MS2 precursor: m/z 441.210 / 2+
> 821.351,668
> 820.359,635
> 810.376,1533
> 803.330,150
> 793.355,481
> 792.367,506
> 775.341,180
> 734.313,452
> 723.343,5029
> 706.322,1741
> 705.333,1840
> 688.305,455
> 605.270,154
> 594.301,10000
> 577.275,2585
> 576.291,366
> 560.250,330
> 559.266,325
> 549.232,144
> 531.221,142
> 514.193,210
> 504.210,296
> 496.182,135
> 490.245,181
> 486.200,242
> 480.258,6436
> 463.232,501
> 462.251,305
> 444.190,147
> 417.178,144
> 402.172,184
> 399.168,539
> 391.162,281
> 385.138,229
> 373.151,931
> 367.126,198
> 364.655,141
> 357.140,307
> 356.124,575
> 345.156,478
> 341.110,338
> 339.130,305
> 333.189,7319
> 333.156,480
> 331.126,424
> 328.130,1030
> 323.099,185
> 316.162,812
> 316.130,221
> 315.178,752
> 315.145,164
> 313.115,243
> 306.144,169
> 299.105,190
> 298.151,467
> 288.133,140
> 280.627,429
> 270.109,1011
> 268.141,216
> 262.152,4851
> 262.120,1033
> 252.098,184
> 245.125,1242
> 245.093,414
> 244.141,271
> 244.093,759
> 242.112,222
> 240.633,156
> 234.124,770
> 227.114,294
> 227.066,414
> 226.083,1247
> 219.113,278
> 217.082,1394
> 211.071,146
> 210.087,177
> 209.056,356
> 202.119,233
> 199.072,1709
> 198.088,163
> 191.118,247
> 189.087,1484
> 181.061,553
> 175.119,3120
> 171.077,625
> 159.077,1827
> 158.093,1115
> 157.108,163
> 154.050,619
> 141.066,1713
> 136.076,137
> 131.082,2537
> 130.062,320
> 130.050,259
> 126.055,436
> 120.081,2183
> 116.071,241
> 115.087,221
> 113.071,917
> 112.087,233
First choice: ASENFASR
Match confidence: confident
Lower-ranked matches: none in contention
Modified residues: none; Molecular formula: C36H56N12O14; Theoretical neutral mass: 880.4039 Da; Matched intensity: 81%; Bonds covered: 7 of 7; Protein match: Serine hydroxymethyltransferase, cytosolic (SHMT1, P34896); Position in protein: 52-59
Matched peaks: 112.087 (immonium R-NH3), 120.081 (immonium F), 131.082 (a2), 141.066 (b2-H2O), 157.108 (y1-H2O), 158.093 (y1-NH3), 159.077 (b2), 175.119 (y1), 189.087 (internal-SE-CO), 191.118 (internal-FA-CO), 199.072 (internal-SE-H2O), 217.082 (internal-SE), 219.113 (internal-FA), 226.083 (internal-EN-H2O), 234.124 (internal-NF-CO), 240.633 (y4^2+), 244.093 (internal-EN), 244.141 (y2-H2O), 245.125 (y2-NH3), 262.120 (internal-NF), 262.152 (y2), 270.109 (b3-H2O), 288.133 (internal-FAS-H2O), 306.144 (internal-FAS), 313.115 (internal-SEN-H2O), 315.178 (y3-H2O), 316.162 (y3-NH3), 331.126 (internal-SEN), 333.156 (internal-NFA), 333.189 (y3), 373.151 (internal-ENF-H2O), 385.138 (b4-NH3), 391.162 (internal-ENF), 462.251 (y4-H2O), 463.232 (y4-NH3), 480.258 (y4), 531.221 (b5-H2O), 549.232 (b5), 576.291 (y5-H2O), 577.275 (y5-NH3), 594.301 (y5), 705.333 (y6-H2O), 706.322 (y6-NH3), 723.343 (y6), 792.367 (y7-H2O), 793.355 (y7-NH3), 810.376 (y7)

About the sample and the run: Sample origin: Homo sapiens. Ions fragmented via HCD.